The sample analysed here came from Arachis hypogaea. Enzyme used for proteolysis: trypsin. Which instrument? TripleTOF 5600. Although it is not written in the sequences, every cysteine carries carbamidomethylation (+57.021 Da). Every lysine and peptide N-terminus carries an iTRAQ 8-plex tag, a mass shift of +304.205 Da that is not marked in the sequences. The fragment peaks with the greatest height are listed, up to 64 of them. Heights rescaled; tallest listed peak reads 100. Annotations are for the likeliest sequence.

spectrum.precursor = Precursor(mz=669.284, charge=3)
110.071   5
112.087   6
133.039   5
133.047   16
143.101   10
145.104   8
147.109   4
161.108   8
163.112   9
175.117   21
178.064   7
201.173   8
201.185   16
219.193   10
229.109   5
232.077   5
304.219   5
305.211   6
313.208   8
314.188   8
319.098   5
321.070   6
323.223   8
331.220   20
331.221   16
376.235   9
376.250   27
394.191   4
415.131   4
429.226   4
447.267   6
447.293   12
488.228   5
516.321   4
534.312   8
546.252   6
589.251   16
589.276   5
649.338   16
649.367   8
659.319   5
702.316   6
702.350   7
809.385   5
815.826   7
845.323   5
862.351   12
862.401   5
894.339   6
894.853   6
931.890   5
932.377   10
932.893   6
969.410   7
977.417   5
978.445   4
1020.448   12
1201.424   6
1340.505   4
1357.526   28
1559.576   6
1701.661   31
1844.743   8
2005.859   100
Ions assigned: 175.117 = y1 +R, 331.220 = y2 +R, 1357.526 = y10, 1559.576 = y12 +SD, 815.826 = y13²⁺ +A, 376.250 = b1 +A, 447.293 = b2 +A, 534.312 = b3 +S, 649.338 = b4 +D, 809.385 = b5 +C, 969.410 = b6 +C, 313.208 = y2-H2O, 314.188 = y2-NH3, 429.226 = y3-NH3, 589.251 = y4-NH3, 862.351 = y6-NH3, 1020.448 = y8-NH3, 1340.505 = y10-NH3, 2005.859 = p, 112.087 = immonium R-NH3, 305.211 = whole tag
Sequences that fit:
1. AASDCCSACICDRR (prob. 0.99)
Intensity explained: 51%
Measured neutral mass: 2004.830 Da
Residues the ladder does not order: S7-D12